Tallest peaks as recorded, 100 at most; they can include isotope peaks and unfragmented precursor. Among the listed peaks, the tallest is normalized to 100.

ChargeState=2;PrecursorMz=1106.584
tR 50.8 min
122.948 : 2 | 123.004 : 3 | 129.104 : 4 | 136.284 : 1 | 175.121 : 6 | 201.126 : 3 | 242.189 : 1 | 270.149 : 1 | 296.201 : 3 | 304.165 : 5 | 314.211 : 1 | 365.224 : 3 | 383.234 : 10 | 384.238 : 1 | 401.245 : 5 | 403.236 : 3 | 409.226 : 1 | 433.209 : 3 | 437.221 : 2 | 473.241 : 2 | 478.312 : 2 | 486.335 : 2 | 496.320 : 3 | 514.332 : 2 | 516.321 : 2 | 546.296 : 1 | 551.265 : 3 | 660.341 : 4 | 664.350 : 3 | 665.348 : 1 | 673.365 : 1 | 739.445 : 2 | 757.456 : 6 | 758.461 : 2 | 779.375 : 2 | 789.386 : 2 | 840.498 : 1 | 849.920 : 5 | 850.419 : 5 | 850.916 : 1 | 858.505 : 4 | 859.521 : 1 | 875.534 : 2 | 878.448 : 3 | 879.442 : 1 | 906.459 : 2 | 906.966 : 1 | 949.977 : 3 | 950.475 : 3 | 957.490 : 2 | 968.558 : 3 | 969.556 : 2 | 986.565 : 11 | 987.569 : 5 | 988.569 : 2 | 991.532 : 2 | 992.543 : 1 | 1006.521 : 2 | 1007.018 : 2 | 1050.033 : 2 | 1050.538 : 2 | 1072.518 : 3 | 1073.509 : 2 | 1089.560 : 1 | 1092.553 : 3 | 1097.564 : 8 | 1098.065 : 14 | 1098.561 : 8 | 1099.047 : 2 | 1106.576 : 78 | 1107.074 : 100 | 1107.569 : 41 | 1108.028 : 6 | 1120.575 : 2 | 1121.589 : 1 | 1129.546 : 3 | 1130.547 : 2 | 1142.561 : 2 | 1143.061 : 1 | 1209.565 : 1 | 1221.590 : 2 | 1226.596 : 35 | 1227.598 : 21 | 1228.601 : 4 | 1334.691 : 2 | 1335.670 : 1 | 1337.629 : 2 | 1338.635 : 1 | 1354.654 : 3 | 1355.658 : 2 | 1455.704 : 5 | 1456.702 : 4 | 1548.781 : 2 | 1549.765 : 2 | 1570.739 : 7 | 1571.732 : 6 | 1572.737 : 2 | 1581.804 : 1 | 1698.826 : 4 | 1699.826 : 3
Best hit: ISLSIKDTQPGPWENIEER
Match probability: 99%
Formula: C97H154N26O33
Intensity explained: 84%
Bonds covered: 17 of 18
Organism: Carnobacterium maltaromaticum
Residues whose order the peaks leave open: P12-W13
Fragment assignments:
175.121	y1+
304.165	y2+
433.209	y3+
546.296	y4+
660.341	y5+
789.386	y6+
1072.518	y8+
1129.546	y9+
1226.596	y10+
1354.654	y11+
1455.704	y12+
1570.739	y13+
1698.826	y14+
849.920	y14++
906.459	y15++
949.977	y16++
1006.521	y17++
1050.033	y18++
201.126	b2+
314.211	b3+
401.245	b4+
514.332	b5+
757.456	b7+
858.505	b8+
986.565	b9+
1209.565	y10-NH3+
1337.629	y11-NH3+
296.201	b3-H2O+
383.234	b4-H2O+
496.320	b5-H2O+
739.445	b7-H2O+
840.498	b8-H2O+
968.558	b9-H2O+
486.335	a5+
1098.065	prec-NH3++
1106.576	prec++
242.189	int IK
473.241	int KDTQ
384.238	b4-H2O+ 13C
758.461	b7+ 13C
850.419	y14++ 13C
850.916	y14++ 13C2
906.966	y15++ 13C
950.475	y16++ 13C
969.556	b9-H2O+ 13C
987.569	b9+ 13C
988.569	b9+ 13C2
1007.018	y17++ 13C
1050.538	y18++ 13C
1098.561	prec-NH3++ 13C
1107.074	prec++ 13C
1107.569	prec++ 13C2
1130.547	y9+ 13C
1227.598	y10+ 13C
1228.601	y10+ 13C2
1338.635	y11-NH3+ 13C
1355.658	y11+ 13C
1456.702	y12+ 13C
1571.732	y13+ 13C
1572.737	y13+ 13C2
1699.826	y14+ 13C
Probably co-isolated: LGEHNIDVLEGNEQFINAAK, charge 2, m/z 1106.07; its peaks: y4+ 403.236, b4+ 437.221, y5+ 516.321, b5+ 551.265, b6+ 664.350, b7+ 779.375, b8+ 878.448, b9+ 991.532, b10+ 1120.575

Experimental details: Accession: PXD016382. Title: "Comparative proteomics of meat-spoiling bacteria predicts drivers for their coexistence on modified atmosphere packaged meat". Sample details: material: bacterial cells; medium: meat simulation medium; time: exponential growth phase. The protease here was trypsin. The fragmentation method was HCD, and the measurements were made on Q Exactive HF-X.